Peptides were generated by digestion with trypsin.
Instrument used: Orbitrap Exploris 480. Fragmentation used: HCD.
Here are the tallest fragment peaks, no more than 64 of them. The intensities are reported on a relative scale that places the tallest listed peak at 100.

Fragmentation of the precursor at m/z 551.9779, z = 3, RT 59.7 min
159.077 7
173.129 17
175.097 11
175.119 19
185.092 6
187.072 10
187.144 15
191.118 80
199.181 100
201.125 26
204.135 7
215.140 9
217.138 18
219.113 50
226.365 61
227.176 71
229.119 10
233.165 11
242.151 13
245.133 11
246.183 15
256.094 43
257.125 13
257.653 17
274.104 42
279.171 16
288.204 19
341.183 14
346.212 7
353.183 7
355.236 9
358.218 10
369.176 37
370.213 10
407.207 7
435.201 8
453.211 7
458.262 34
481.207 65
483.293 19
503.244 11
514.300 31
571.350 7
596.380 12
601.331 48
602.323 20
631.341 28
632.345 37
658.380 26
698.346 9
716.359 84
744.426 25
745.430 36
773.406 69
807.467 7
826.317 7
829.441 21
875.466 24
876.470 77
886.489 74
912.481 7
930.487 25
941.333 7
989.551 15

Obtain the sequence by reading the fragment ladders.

The precursor is at m/z 551.9779, its charge is 3+, and its neutral mass is 1652.912 Da.

y ions: C-terminus first, starting mass water plus a proton (19.018):
y1 175.119: +156.101 = R
y2 288.204: +113.085 = L/I
y4 514.300: +226.096 = a mass that would fit E + P
y5 601.331: +87.031 = S
y6 716.359: +115.028 = D
y7 829.441: +113.082 = L/I
y8 930.487: +101.046 = T
From the final y ion to the full peptide (MH+): 723.43 = a gap that this step does not resolve

The b-ion series, read from the N-terminus, with a start of 1.007 (one proton):
b2 227.176: +226.169 = a gap consistent with L/I + L/I
b3 355.236: +128.060 = Q
b4 483.293: +128.057 = Q
b5 596.380: +113.087 = L/I

Between the cleavages of b 596.380 and y 930.487, by the precursor mass: 128.06 = Q

What the steps support is [226.169 Da]QQLQTLDS[226.096 Da]LR; they leave the rest open. L = Leu or Ile.

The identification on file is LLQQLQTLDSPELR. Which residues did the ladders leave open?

- LL: calculated 226.168, observed 226.169
- PE: calculated 226.095, observed 226.096
Calculated mass 1652.910 Da; observed 1652.912 Da.

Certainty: 0.99
Labelled peaks: 175.119 = y1 | 199.181 = a2 | 227.176 = b2 | 257.653 = y4(2+) | 288.204 = y2 | 355.236 = b3 | 483.293 = b4 | 514.300 = y4 | 596.380 = b5 | 601.331 = y5 | 698.346 = y6-18 | 716.359 = y6 | 807.467 = b7-18 | 829.441 = y7 | 912.481 = y8-18 | 930.487 = y8
Probable second peptide in the scan: ILMLGLDAAGK (2+, m/z 551.32): 204.135 = y2 | 346.212 = y4 | 358.218 = b3 | 631.341 = y7 | 744.426 = y8 | 875.466 = y9